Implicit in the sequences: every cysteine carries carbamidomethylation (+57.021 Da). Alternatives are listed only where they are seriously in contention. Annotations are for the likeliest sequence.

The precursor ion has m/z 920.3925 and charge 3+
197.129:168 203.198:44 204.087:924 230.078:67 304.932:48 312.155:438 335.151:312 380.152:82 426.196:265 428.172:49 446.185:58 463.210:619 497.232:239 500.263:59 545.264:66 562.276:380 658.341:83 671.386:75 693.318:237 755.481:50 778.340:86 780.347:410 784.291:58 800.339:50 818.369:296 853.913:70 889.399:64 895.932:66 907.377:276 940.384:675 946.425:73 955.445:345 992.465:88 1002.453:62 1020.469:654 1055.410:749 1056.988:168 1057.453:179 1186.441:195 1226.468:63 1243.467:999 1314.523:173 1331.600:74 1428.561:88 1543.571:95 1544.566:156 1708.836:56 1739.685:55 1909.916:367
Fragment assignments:
- y2, 335.151
- y3, 463.210
- y4, 562.276
- y5, 693.318
- y6, 780.347
- y7, 940.384
- y8, 1055.410
- y9, 1186.441
- y10, 1243.467
- y11, 1314.523
- y12, 1428.561
- y13, 1543.571
- y15, 1739.685
- b7, 778.340
- b8, 907.377
- b9, 1020.469
- b12, 1331.600
- y3-NH3, 446.185
- b9-H2O, 1002.453
- PV internal, 197.129
- DN internal, 230.078
- PVD internal, 312.155
- PVDN internal, 426.196
- PVDNA internal, 497.232
- y13 13C, 1544.566
Best candidate: TTCGTKEEIPVDNAGMDCSMVQCR (very strong)
PTMs: only the fixed ones
Calculated mass: 2758.1489 Da
Backbone bonds with an ion: 15 of 23
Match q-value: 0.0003
Protein: Alpha-2-macroglobulin (DPMN_107739, A0A9D4K7I7)
Position in protein: 1602-1625
Neutral mass: 2758.156 Da
Order not fixed by the main ion series: T1-E7, P10-V11, C23-R24

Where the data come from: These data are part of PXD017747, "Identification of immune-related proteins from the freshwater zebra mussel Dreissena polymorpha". Origin (species): Dreissena polymorpha. The sample was digested using trypsin. Acquisition instrument: Q Exactive HF.